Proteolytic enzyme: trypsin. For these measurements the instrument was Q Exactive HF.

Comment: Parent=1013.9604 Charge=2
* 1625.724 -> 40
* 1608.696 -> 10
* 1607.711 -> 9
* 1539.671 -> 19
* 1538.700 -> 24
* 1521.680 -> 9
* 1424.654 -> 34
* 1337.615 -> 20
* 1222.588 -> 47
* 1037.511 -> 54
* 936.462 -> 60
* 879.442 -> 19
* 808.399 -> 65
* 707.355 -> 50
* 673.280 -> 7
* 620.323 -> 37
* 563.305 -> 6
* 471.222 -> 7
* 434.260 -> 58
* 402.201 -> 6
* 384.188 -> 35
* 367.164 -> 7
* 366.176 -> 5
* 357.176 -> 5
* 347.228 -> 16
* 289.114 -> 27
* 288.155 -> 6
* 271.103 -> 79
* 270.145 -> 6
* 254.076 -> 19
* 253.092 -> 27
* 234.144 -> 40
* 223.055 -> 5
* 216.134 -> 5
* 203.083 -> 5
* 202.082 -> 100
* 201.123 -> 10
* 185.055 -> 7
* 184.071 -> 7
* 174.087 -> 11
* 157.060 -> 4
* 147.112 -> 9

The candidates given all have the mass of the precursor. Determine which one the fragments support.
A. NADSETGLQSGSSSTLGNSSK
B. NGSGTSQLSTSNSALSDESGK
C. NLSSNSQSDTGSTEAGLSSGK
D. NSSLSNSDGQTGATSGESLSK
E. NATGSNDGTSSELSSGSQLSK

NSSLSNSDGQTGATSGESLSK, labeled D. Count of matched b and y ions: 2 for A, 2 for B, 5 for C, 19 for D and 3 for E.

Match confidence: near certain, 99%
Peak labels: 147.112: y1 +K, 234.144: y2 +S, 347.228: y3 +L, 434.260: y4 +S, 563.305: y5 +E, 620.323: y6 +G, 707.355: y7 +S, 808.399: y8 +T, 879.442: y9 +A, 936.462: y10 +G, 1037.511: y11 +T, 1222.588: y13 +GQ, 1337.615: y14 +D, 1424.654: y15 +S, 1538.700: y16 +N, 1625.724: y17 +S, 202.082: b2 +NS, 289.114: b3 +S, 402.201: b4 +L, 216.134: y2-18, 1607.711: y17-18, 1608.696: y17-17, 184.071: b2-18, 185.055: b2-17, 271.103: b3-18, 384.188: b4-18, 471.222: b5-18, 673.280: b7-17, 174.087: a2, 201.123: int SL, 270.145: int SSL-18, 288.155: int SSL, 203.083: b2 isotope